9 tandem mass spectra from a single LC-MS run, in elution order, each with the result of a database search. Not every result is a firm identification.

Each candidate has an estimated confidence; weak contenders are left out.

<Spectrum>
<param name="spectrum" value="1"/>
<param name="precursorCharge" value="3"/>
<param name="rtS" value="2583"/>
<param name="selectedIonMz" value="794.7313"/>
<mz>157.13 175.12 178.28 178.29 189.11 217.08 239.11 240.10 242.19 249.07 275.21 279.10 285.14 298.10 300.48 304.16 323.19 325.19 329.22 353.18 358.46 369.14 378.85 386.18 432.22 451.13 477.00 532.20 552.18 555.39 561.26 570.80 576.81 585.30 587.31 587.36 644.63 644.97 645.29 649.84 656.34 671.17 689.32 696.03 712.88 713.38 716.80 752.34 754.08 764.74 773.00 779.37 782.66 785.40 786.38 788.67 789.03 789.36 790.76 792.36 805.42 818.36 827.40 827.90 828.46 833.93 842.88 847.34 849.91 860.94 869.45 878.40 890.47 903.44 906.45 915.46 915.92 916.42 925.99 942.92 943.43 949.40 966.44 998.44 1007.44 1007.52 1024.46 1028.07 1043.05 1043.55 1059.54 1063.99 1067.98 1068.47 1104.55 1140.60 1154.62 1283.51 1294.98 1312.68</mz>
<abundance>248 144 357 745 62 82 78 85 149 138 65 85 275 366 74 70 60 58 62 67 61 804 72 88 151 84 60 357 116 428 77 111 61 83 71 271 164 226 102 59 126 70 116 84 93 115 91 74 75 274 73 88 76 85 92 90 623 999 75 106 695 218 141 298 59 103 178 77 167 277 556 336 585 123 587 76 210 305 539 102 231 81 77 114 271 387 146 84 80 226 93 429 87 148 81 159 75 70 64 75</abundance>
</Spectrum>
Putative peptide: AN[Ammonia-loss]EAYLQGQLGNPKGEDQPNKK [more likely than not, 70%]
Assignments:
m/z 275.21: y(2)
m/z 298.10: b(3)
m/z 369.14: b(4)
m/z 532.20: b(5)
m/z 570.80: y(10)^2+
m/z 645.29: b(6)
m/z 656.34: y(12)^2+
m/z 712.88: y(13)^2+
m/z 713.38: y(13)^2+ isotope
m/z 805.42: y(15)^2+
m/z 827.40: b(16)^2+
m/z 860.94: y(16)-NH3^2+
m/z 869.45: y(16)^2+
m/z 915.46: y(8)
m/z 925.99: y(17)^2+
m/z 1007.52: y(18)^2+
m/z 1043.05: y(19)^2+
m/z 1043.55: y(9)
m/z 1140.60: y(10)

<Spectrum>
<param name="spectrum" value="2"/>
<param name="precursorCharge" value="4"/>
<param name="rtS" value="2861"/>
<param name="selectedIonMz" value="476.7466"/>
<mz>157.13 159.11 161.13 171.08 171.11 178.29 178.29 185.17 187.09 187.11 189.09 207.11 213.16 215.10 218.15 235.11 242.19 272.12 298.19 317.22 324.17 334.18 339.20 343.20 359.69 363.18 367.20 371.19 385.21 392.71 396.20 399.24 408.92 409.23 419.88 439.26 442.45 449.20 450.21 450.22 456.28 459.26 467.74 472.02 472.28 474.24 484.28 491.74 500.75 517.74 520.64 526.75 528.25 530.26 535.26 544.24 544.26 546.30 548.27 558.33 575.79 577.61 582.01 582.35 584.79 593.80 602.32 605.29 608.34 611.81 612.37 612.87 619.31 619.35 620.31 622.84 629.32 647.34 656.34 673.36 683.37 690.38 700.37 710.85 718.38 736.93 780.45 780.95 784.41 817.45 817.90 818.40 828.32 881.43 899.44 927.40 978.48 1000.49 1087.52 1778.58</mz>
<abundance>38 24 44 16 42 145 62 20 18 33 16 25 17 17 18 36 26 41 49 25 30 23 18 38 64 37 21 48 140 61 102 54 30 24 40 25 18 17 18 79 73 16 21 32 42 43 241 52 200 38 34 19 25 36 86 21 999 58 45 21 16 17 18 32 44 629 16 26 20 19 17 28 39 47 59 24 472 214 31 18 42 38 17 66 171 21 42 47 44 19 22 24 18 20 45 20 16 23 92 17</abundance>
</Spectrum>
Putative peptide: unknown

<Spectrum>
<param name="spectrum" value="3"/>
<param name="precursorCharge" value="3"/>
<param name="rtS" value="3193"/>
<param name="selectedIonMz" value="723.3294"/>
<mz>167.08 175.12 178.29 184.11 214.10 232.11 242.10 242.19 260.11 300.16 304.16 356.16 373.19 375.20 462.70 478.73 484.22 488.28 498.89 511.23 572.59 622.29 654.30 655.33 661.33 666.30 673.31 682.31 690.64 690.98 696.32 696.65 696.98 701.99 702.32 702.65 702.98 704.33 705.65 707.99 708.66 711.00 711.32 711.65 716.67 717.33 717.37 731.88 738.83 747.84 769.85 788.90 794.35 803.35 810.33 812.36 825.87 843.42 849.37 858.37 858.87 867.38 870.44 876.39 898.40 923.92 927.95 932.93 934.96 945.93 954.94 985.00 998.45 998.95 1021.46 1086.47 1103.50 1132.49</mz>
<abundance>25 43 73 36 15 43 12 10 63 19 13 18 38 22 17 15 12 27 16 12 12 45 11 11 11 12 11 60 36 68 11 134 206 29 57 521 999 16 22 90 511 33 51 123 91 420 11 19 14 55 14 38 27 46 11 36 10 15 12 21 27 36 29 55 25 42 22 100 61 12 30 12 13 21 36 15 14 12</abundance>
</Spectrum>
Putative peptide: QMLQEMGREPTPEELAER with an aluminium ion in place of three protons (+23.958 Da) (unlocalised) [more likely than not, 75%]
Assignments:
m/z 175.12: y(1)
m/z 232.11: a(2)
m/z 242.10: b(2)-H2O
m/z 260.11: b(2)
m/z 304.16: y(2)
m/z 356.16: b(3)-NH3
m/z 373.19: b(3)
m/z 375.20: y(3)
m/z 478.73: b(8)-H2O^2+
m/z 484.22: b(4)-NH3
m/z 488.28: y(4)
m/z 704.33: y(12)^2+
m/z 717.33: prec-H2O^3+
m/z 769.85: y(13)^2+
m/z 843.42: y(7)
m/z 898.40: y(15)^2+
m/z 945.93: y(16)-H2O^2+
m/z 954.94: y(16)^2+

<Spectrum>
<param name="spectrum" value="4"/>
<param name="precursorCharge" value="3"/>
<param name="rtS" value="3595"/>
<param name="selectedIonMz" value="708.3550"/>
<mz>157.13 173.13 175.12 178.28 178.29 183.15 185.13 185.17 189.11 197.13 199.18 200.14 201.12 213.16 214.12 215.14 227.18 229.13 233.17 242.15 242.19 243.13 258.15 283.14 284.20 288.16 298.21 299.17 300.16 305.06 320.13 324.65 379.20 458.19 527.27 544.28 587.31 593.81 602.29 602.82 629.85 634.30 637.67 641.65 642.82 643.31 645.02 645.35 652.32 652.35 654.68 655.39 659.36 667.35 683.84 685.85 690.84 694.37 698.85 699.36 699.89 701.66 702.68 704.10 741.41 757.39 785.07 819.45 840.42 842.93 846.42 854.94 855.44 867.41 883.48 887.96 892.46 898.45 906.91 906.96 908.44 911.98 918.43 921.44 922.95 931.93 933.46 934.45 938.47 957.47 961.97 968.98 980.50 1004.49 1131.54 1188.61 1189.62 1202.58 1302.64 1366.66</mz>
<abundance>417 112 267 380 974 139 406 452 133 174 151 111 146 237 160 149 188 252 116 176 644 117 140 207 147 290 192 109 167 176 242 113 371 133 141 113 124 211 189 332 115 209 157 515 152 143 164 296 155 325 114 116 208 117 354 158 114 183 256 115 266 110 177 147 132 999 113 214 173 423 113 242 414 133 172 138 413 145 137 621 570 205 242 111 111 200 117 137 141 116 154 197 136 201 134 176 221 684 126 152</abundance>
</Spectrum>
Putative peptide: unassigned

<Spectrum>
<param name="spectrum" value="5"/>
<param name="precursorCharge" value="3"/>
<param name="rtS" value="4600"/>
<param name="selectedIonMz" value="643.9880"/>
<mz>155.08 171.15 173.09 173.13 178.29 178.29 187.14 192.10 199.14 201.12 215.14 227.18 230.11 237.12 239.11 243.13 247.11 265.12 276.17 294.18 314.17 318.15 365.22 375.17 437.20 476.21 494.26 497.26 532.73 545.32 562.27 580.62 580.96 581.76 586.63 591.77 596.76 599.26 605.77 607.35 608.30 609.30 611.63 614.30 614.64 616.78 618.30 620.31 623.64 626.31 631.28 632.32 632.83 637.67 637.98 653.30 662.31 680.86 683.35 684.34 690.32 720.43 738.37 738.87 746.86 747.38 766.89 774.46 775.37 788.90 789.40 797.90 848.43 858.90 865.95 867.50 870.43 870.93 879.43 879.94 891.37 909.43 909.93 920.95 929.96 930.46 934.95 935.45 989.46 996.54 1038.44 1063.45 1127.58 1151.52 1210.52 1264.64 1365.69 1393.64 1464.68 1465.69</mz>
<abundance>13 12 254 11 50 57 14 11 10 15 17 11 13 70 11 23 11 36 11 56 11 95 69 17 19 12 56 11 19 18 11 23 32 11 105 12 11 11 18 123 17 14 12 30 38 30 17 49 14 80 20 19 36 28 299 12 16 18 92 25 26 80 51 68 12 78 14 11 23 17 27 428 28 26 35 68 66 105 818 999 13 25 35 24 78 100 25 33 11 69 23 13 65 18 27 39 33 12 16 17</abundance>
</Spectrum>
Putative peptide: unknown

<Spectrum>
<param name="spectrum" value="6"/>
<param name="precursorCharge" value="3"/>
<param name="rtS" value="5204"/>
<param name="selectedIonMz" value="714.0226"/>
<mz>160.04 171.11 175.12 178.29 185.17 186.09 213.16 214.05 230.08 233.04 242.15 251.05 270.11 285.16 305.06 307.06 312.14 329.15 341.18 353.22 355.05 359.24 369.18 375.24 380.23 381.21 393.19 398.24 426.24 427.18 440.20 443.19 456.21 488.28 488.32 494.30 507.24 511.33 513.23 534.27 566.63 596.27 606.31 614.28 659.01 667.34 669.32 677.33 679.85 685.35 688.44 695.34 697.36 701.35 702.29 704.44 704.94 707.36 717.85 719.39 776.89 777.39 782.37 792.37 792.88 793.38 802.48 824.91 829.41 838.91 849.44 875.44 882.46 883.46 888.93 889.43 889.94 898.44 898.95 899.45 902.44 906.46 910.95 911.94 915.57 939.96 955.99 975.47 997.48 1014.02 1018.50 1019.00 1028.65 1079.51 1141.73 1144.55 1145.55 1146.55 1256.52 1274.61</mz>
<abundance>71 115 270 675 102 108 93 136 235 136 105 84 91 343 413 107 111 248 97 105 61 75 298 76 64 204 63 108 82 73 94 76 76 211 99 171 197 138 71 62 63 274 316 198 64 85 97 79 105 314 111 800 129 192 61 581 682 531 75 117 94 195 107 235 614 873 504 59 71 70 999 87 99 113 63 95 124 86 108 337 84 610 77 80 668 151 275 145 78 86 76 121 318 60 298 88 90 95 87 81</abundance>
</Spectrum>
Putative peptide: no reliable match

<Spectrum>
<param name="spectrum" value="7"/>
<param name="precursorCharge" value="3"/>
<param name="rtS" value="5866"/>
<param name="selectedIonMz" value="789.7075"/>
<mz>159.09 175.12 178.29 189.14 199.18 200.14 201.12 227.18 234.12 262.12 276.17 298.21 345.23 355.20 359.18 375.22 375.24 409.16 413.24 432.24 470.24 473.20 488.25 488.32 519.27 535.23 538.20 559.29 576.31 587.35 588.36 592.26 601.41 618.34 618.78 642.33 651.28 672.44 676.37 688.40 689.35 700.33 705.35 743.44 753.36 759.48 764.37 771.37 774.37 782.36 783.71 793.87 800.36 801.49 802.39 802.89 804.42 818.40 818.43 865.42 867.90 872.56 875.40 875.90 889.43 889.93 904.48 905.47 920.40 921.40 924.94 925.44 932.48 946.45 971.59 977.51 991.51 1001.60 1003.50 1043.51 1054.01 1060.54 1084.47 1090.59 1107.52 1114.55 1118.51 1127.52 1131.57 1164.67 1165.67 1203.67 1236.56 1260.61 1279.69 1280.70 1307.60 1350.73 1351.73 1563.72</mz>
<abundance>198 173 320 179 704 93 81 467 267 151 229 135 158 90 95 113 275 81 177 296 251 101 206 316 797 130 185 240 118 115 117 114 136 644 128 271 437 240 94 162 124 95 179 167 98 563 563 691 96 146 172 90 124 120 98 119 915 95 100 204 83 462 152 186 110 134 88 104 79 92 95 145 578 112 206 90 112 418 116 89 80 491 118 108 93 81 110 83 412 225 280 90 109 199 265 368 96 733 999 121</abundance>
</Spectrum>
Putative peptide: unassigned

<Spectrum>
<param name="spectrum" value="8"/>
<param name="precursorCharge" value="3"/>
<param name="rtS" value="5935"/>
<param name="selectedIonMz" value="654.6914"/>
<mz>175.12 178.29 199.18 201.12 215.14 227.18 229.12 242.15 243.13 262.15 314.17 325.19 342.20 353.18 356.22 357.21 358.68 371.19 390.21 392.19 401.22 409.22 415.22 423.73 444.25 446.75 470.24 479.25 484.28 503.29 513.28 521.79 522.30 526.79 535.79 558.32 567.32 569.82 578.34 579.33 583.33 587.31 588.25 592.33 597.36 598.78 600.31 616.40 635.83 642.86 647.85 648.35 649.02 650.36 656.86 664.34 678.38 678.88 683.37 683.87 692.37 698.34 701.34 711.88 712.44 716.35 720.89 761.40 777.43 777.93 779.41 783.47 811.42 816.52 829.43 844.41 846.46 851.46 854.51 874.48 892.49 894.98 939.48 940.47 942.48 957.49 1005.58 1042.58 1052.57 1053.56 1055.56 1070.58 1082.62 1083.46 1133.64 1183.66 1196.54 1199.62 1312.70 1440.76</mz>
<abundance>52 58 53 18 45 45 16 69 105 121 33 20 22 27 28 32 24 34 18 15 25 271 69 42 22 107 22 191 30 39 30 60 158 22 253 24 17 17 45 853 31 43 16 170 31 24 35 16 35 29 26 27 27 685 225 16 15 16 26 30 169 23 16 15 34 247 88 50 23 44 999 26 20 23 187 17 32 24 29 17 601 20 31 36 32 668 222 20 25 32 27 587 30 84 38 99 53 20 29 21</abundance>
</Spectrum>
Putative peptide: KDLSE[Methyl]ELQILEAGLFSR [highly likely, 85%]
Mods: methylation on E5
Calculated mass: 1961.0470 Da
Cleavages seen: 14 of 16
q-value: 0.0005
Protein's organism: Escherichia coli
Assignments:
m/z 175.12: y(1)
m/z 199.18: internal-IL-CO
m/z 201.12: internal-LS
m/z 215.14: internal-EL-CO
m/z 227.18: internal-IL
m/z 229.12: internal-DL
m/z 242.15: internal-LQ
m/z 243.13: internal-EL
m/z 262.15: y(2)
m/z 314.17: internal-LEA
m/z 353.18: internal-ELQ-H2O
m/z 356.22: internal-ILE
m/z 357.21: b(3)
m/z 358.68: b(6)^2+
m/z 371.19: internal-ELQ
m/z 390.21: y(7)^2+
m/z 392.19: y(3)-NH3
m/z 409.22: y(3)
m/z 415.22: b(7)^2+
m/z 444.25: b(4)
m/z 446.75: y(8)^2+
m/z 470.24: b(8)-H2O^2+
m/z 479.25: b(8)^2+
m/z 484.28: internal-ELQI
m/z 503.29: y(9)^2+
m/z 522.30: y(4)
m/z 526.79: b(9)-H2O^2+
m/z 535.79: b(9)^2+
m/z 558.32: y(10)-H2O^2+
m/z 567.32: y(10)^2+
m/z 579.33: y(5)
m/z 583.33: b(10)-H2O^2+
m/z 587.31: b(5)
m/z 592.33: b(10)^2+
m/z 647.85: b(11)-H2O^2+
m/z 648.35: b(11)-H2O^2+ isotope
m/z 650.36: y(6)
m/z 656.86: b(11)^2+
m/z 683.37: b(12)-H2O^2+
m/z 683.87: b(12)-H2O^2+ isotope
m/z 692.37: b(12)^2+
m/z 698.34: b(6)-H2O
m/z 711.88: b(13)-H2O^2+
m/z 716.35: b(6)
m/z 720.89: b(13)^2+
m/z 761.40: y(7)-H2O
m/z 777.43: b(14)^2+
m/z 779.41: y(7)
m/z 811.42: b(7)-H2O
m/z 829.43: b(7)
m/z 851.46: y(15)-NH3^2+
m/z 874.48: y(8)-H2O
m/z 892.49: y(8)
m/z 939.48: b(8)-H2O
m/z 940.47: b(8)-NH3
m/z 957.49: b(8)
m/z 1005.58: y(9)
m/z 1042.58: a(9)
m/z 1052.57: b(9)-H2O
m/z 1053.56: b(9)-NH3
m/z 1070.58: b(9)
m/z 1133.64: y(10)
m/z 1183.66: b(10)
m/z 1312.70: b(11)
m/z 1440.76: b(13)

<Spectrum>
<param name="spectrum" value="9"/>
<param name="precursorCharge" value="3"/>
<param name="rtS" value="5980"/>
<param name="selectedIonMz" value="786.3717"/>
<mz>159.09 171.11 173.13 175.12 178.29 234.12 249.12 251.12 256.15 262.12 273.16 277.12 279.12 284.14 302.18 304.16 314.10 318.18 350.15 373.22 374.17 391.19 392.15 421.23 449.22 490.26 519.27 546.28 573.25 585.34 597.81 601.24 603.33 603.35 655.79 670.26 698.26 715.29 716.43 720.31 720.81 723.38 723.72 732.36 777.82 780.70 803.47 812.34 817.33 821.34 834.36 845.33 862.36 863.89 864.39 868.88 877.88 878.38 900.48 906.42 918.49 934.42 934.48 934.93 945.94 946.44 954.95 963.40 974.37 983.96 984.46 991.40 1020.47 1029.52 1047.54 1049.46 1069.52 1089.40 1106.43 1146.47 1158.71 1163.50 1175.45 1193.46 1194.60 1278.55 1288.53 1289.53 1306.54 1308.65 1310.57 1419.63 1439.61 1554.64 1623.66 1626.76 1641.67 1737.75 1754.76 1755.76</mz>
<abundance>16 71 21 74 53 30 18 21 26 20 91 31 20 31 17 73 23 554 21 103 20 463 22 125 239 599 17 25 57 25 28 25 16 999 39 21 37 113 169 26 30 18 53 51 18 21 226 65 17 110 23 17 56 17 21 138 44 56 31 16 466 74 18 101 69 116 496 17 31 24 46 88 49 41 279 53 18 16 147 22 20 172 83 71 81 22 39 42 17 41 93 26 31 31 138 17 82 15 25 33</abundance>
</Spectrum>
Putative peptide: VAFMPWN[Ammonia-loss]GYNFEDSILVSER [more likely than not, 75%]
Assignments:
m/z 159.09: immonium W
m/z 171.11: b(2)
m/z 175.12: y(1)
m/z 234.12: internal-NF-CO
m/z 249.12: internal-FE-CO
m/z 251.12: internal-FM-CO
m/z 256.15: internal-PW-CO
m/z 262.12: internal-NF
m/z 277.12: internal-FE
m/z 279.12: internal-FM
m/z 284.14: internal-PW
m/z 302.18: y(5)^2+
m/z 304.16: y(2)
m/z 318.18: b(3)
m/z 350.15: internal-AFM
m/z 374.17: y(3)-NH3
m/z 391.19: y(3)
m/z 392.15: internal-FED
m/z 421.23: a(4)
m/z 449.22: b(4)
m/z 490.26: y(4)
m/z 546.28: b(5)
m/z 585.34: y(5)-H2O
m/z 597.81: y(10)^2+
m/z 601.24: internal-PWN[Ammonia-loss]GY
m/z 603.35: y(5)
m/z 715.29: internal-PWN[Ammonia-loss]GYN
m/z 716.43: y(6)
m/z 732.36: b(6)
m/z 803.47: y(7)
m/z 900.48: y(8)-H2O
m/z 906.42: y(15)^2+
m/z 918.49: y(8)
m/z 945.94: y(16)-H2O^2+
m/z 946.44: y(16)-NH3^2+
m/z 954.95: y(16)^2+
m/z 1020.47: y(17)^2+
m/z 1029.52: y(9)-H2O
m/z 1047.54: y(9)
m/z 1049.46: b(9)
m/z 1146.47: b(10)-NH3
m/z 1163.50: b(10)
m/z 1194.60: y(10)
m/z 1308.65: y(11)
m/z 1310.57: b(11)
m/z 1439.61: b(12)
m/z 1554.64: b(13)
m/z 1623.66: b(14)-H2O
m/z 1641.67: b(14)
m/z 1754.76: b(15)
m/z 1755.76: b(15) isotope

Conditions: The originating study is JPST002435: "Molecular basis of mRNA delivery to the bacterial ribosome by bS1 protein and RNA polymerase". Source species: Escherichia coli. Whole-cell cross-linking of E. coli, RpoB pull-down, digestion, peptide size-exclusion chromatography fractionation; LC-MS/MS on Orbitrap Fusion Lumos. Experimental condition: fraction: peptide SEC fraction 9. Proteolytic enzyme: trypsin. Peptides were fragmented with HCD and the spectra were recorded on Orbitrap Fusion Lumos.